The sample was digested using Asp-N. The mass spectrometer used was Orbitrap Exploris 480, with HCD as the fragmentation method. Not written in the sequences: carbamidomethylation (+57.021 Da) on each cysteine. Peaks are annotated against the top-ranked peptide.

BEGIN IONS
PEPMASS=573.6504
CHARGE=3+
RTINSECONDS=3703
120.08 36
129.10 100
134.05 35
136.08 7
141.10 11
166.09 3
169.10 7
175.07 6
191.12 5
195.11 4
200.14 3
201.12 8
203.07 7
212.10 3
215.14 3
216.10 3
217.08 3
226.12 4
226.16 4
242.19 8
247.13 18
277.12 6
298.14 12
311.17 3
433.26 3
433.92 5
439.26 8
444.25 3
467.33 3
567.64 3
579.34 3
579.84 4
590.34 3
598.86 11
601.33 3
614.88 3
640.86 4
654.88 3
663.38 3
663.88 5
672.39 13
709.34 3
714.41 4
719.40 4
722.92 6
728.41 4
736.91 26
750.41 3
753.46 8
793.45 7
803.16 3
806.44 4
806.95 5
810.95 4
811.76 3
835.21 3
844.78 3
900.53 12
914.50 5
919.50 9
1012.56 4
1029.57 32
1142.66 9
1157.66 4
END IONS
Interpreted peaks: 134.05 (y1 +D); 247.13 (y2 +L); 203.07 (b2 +DS); 444.25 (b4 +LK); 598.86 (b11++); 672.39 (b12++ +F); 736.91 (b13++ +E); 793.45 (b14++ +L); 298.14 (b3-H2O); 590.34 (b11-NH3++); 663.38 (b12-H2O++); 663.88 (b12-NH3++); 175.07 (a2); 567.64 (p-H2O+++); 467.33 (internal LKPK); 120.08 (immonium F)
Peptide candidates:
#1 DSLKPKLKSQAFELD | probable, 90%
Modifications: none
Formula: C77H127N19O25
Calculated monoisotopic mass: 1717.9251 Da
Backbone bonds with an ion: 6 of 14
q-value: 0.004